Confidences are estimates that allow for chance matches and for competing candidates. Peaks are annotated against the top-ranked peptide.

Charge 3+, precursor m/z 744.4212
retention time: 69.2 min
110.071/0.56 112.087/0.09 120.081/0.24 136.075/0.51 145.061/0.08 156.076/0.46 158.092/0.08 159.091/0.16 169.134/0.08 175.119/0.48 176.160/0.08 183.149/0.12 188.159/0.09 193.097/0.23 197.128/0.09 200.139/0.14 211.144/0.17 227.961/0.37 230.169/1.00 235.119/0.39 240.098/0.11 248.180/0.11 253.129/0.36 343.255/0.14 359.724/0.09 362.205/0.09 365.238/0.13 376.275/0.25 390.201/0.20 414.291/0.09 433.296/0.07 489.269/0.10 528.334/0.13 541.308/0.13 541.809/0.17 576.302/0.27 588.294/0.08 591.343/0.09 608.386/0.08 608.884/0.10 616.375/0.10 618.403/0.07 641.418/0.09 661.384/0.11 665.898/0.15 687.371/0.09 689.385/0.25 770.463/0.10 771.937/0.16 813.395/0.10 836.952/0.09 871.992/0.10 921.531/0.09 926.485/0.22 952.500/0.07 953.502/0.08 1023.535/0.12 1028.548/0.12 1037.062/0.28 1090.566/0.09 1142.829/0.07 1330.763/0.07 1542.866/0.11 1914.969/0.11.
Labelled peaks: 230.169 [tag ion] | 175.119 [y1] | 576.302 [b3] | 689.385 [b4] | 390.201 [b1] | 771.937 [y12++] | 665.898 [y10++] | 1542.866 [y12] | 616.375 [y6] | 871.992 [y14++] | 608.884 [y9++ isotope] | 489.269 [b2] | 687.371 [b8++] | 112.087 [imm(R-NH3)] | 836.952 [b11++] | 362.205 [a1] | 921.531 [y15++] | 608.386 [y9++] | 158.092 [y1-NH3]
Peptide call: [TMT6plex]-C[Carbamidomethyl]VSLPDDK[TMT6plex]LEGLTVAR, very high, 99%
PTMs: a TMT 6/10/11-plex tag on the N-terminus, carbamidomethylation on C1 and a TMT 6/10/11-plex tag on K8 | Molecular formula: C91[13C]8H169N23[15N]2O30S | Monoisotopic mass: 2230.2397 Da | Mass error: +0.9 ppm | Intensity explained: 33% | Bond coverage: 10 of 15 | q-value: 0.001 | Measured neutral mass: 2230.242 Da | Residues the ladder does not order: P5-D6, L9-E10, L12-A15

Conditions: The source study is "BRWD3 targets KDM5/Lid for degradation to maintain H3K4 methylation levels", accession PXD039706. organism=Drosophila melanogaster. Experimental condition: material: embryos; time: 18-24 h after egg laying; extract: anti-HA immunoprecipitation; mixed conditions: BRWD3-HA IP and Oregon-R control IP, 3 replicates each. The sample was digested using trypsin. Instrument used: Orbitrap Fusion. Fragmentation used: HCD.